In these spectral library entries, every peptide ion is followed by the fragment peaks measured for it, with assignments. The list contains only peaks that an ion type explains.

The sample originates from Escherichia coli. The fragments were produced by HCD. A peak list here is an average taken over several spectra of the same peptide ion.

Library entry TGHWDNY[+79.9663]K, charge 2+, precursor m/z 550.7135
(84.081,274) = immonium K-NH3
(110.072,1000) = immonium H
(129.102,339) = y1-H2O
(130.087,121) = y1-NH3
(136.076,90) = immonium Y
(147.113,177) = y1
(216.042,69) = immonium Y(ph)
(278.126,65) = b3-H2O
(296.135,211) = b3
(390.142,104) = y2
(471.679,326) = y6++
(500.190,77) = y7++
(504.185,136) = y3
(619.212,170) = y4
(805.292,301) = y5
Estimated confidence: 0.99